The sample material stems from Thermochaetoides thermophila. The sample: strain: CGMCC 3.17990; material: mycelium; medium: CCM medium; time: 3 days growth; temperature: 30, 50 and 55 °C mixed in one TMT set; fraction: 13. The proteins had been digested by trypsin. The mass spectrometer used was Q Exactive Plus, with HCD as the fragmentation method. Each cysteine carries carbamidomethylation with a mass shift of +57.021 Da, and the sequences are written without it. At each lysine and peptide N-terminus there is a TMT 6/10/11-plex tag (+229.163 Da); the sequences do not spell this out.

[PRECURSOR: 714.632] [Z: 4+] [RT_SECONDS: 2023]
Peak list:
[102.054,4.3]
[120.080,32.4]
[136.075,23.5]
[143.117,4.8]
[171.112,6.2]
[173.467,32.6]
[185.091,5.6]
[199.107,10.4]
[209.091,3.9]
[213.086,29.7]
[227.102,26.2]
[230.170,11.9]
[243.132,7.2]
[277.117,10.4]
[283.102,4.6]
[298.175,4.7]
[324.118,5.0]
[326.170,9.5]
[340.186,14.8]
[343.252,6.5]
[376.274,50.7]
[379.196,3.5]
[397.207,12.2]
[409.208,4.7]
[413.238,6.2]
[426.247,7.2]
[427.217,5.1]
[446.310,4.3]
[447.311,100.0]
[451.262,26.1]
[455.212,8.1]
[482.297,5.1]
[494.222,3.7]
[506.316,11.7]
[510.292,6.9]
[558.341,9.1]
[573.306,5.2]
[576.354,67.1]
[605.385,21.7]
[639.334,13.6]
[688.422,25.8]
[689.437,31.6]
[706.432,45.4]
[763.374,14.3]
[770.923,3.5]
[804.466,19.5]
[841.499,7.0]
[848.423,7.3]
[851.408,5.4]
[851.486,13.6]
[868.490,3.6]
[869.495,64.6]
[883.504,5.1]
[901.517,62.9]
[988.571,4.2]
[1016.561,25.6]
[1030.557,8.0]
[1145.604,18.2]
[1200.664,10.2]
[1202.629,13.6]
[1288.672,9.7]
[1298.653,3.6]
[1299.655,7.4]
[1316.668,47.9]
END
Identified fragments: y(1) 376.274, y(2) 447.311, y(3) 576.354, y(4) 689.437, y(5) 804.466, y(6) 901.517, y(6)++ 451.262, y(7) 1030.557, y(9) 1200.664, b(1) 343.252, b(2) 506.316, b(3) 605.385, b(4) 706.432, b(5) 869.495, b(6) 1016.561, b(7) 1145.604, b(8) 1202.629, b(9) 1316.668, y(3)-H2O 558.341, y(6)-H2O 883.504, b(4)-H2O 688.422, b(5)-H2O 851.486, b(9)-H2O 1298.653, a(5) 841.499, a(6) 988.571, a(9) 1288.672, internal LG-CO 143.117, internal LG 171.112, internal PD-CO 185.091, internal PE-CO 199.107, internal PE-H2O 209.091, internal PD 213.086, internal PE 227.102, internal EL 243.132, internal FE 277.117, internal PDL 326.170, internal PEL 340.186, internal PELG 397.207, internal ELGL 413.238, internal LEPD 455.212, internal PELGL 510.292, internal PELGLE 639.334, immonium E 102.054, immonium F 120.080, immonium Y 136.075, cleaved tag 230.170
Assignment: LYVTYFEGNPELGLEPDLEAK
Confidence in the match: high
Monoisotopic mass: 2854.5046 Da; Share of listed intensity explained: 88%; Cleavages seen: 17 of 20; Protein match: Alanine--tRNA ligase (ALA1, G0SF58); Stretches of unproven order: P10-L12, G13-L14